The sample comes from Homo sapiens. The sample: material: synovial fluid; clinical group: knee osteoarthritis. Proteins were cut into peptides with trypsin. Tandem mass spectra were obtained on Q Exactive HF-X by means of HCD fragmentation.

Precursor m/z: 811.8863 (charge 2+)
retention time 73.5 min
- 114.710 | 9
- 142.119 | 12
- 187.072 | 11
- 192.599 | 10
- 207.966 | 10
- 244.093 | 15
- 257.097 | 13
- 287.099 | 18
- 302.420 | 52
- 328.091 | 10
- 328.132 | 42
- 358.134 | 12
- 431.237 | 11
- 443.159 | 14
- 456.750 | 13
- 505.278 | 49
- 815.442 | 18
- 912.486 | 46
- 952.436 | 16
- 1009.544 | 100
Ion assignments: 815.442: y7, 912.486: y8 +P, 456.750: y8^2, 1009.544: y9 +P, 505.278: y9^2, 257.097: b2 +C[Pyro-carbamidomethyl]L, 328.132: b3 +A, 443.159: b4 +D, 187.072: internal-AD, 244.093: internal-ADG, 287.099: internal-DGN, 358.134: internal-ADGN
Rank 1: C[Pyro-carbamidomethyl]LADGNPPPHFSISK, 0.40
Precursor neutral mass: 1621.758 Da